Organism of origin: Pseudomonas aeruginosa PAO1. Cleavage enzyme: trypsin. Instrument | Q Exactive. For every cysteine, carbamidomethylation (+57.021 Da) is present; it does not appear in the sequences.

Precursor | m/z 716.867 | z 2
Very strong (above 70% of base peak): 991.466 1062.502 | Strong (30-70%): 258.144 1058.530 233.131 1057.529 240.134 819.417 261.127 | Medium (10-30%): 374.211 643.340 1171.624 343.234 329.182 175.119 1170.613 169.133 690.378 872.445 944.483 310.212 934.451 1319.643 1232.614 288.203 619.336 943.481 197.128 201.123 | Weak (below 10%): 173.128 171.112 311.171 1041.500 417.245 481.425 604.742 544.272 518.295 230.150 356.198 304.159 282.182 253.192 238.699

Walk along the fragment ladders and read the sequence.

The neutral mass of the precursor (m/z 716.867, 2+) is 1431.719 Da.

y-ion series, C-terminus onward, starting at 19.018 (water plus a proton):
y1 175.119: +156.101 = R
y2 304.159: +129.040 = E
y3 417.245: +113.086 = L/I
y4 518.295: +101.050 = T
y5 619.336: +101.041 = T
y6 690.378: +71.042 = A
y7 819.417: +129.039 = E
y8 934.451: +115.034 = D
y9 991.466: +57.015 = G
y10 1062.502: +71.036 = A
y12 1232.614: +170.112 = a gap, perhaps A + V, or G + L/I
y13 1319.643: +87.029 = S
Step from the final y ion to the whole peptide (MH+): 113.08 = L/I

For the b series, read from the N-terminus and start from a proton (1.007):
b2 201.123: +200.116 = a gap, perhaps L/I + S, or T + V
b3 258.144: +57.021 = G

Given the precursor mass, the b ion at 258.144 and the y ion at 1062.502 break bonds that are 113.09 apart: L/I

The peptide in the match is ISGLAGDEATTLER, at 1431.721 Da by calculation. The ladders do not distinguish L from I.

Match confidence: 99%
Marked peaks:
| m/z | ion |
|---|---|
| 991.466 | y9 |
| 1062.502 | y10 |
| 258.144 | b3 |
| 240.134 | b3-H2O |
| 819.417 | y7 |
| 329.182 | SGLA internal |
| 175.119 | y1 |
| 690.378 | y6 |
| 934.451 | y8 |
| 1319.643 | y13 |
| 1232.614 | y12 |
| 619.336 | y5 |
| 201.123 | b2 |
| 173.128 | a2 |
| 171.112 | GL internal |
| 417.245 | y3 |
| 518.295 | y4 |
| 230.150 | a3 |
| 304.159 | y2 |
Further peaks fit a co-eluting peptide: M[Oxidation]LINATQPEELR, charge 2, m/z 715.87; its peaks: b2 261.127, y2 288.203, b3 374.211, y5 643.340, y7 872.445, y8 943.481, y9 1057.529, y10 1170.613